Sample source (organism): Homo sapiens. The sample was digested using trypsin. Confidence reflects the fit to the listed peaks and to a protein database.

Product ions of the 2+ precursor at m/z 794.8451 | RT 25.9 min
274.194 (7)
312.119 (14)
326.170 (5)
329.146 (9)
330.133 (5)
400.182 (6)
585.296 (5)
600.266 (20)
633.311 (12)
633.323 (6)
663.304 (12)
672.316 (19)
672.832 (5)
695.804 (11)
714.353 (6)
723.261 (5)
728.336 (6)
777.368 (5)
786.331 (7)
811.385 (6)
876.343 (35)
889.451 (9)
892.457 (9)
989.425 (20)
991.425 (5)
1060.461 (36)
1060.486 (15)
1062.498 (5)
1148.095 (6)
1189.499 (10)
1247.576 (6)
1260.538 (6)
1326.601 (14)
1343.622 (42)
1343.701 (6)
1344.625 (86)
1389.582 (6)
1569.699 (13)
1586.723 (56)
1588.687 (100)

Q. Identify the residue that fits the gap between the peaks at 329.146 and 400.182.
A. Between the peaks lies a gap of 71.036, matching alanine (A), for which the residue mass is 71.037.

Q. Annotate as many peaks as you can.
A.
mz,ion
633.311,y5
876.343,y6 +Y(+79.97)
989.425,y7 +L
1060.461,y8 +A
1189.499,y9 +E
1260.538,y10 +A
1389.582,y11 +E
329.146,b3 +AQE
400.182,b4 +A
600.266,b6 +EA
312.119,b3-NH3
786.331,parent-NH3^2
1588.687,parent

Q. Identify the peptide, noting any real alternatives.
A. AQEAEALY(+79.97)QAC(+57.02)VR (confidence 99%)

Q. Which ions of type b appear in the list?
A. b3, b4 and b6.

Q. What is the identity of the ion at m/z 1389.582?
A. m/z 1389.582, ion y11, the last 11 residues (EAEALYQACVR), charge 1+.

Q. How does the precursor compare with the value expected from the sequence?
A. Taking 794.8449 as the calculated m/z, the error equals +0.2 ppm.

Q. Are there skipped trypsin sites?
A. There are none.